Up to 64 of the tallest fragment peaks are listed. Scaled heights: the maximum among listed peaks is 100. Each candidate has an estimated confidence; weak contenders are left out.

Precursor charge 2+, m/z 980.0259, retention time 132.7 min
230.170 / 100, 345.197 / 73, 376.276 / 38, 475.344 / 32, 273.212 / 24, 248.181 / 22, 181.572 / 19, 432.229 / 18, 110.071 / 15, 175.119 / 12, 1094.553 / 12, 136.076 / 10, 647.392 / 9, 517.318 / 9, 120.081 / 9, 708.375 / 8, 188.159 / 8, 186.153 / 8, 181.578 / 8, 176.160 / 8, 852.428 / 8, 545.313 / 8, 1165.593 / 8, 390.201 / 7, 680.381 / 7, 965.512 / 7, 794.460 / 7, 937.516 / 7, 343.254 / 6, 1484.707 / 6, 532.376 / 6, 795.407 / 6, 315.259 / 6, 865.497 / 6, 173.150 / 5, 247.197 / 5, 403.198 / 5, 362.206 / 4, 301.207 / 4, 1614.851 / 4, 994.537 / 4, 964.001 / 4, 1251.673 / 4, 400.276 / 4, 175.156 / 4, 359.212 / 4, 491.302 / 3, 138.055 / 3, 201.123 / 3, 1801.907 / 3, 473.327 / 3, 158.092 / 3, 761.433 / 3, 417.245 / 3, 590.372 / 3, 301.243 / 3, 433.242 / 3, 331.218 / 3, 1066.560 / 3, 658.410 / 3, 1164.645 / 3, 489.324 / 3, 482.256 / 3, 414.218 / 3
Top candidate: (tmt)-N(deam)SIYSGLEAFGDVK(tmt)
Match confidence: firm
Modified residues: a TMT 6/10/11-plex tag on the N-terminus, deamidation on N1 and a TMT 6/10/11-plex tag on K14 | Molecular formula: C83[13C]8H141N17[15N]2O28 | Calculated mass: 1958.0403 Da | Mass error: -1.5 ppm | Share of listed intensity explained: 64% | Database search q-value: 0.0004 | Protein's organism: Mus musculus | Measured neutral mass: 1958.037 Da | Residues whose order the peaks leave open: none
Assigned peaks: tag ion at 230.170 | b1 at 345.197 | y1 at 376.276 | y2 at 475.344 | b2 at 432.229 | b8 at 1094.553 | Y immonium at 136.076 | y4 at 647.392 | a3 at 517.318 | F immonium at 120.081 | b4 at 708.375 | b6 at 852.428 | b3 at 545.313 | b9 at 1165.593 | a4 at 680.381 | b7 at 965.512 | y5 at 794.460 | a7 at 937.516 | b12 at 1484.707 | b5 at 795.407 | y6 at 865.497 | y13 at 1614.851 | y7 at 994.537 | y10 at 1251.673 | internal SI at 201.123 | y3 at 590.372 | a8 at 1066.560 | y9 at 1164.645 | b2-18 at 414.218

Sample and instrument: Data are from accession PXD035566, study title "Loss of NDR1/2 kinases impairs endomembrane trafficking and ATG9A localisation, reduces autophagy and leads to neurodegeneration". The sample was prepared from Mus musculus. Sample details: strain: C57BL/6J background; material: hippocampus; time: postnatal day 20; extract: total proteome (phospho-enrichment flow-through), high-pH reversed-phase fraction; tmt mix: 5 control and 5 Ndr1/2 double knockout hippocampi; fraction: high-pH fraction 4. Peptides were produced with trypsin as the protease. Note that the data were acquired on Orbitrap Eclipse with HCD fragmentation.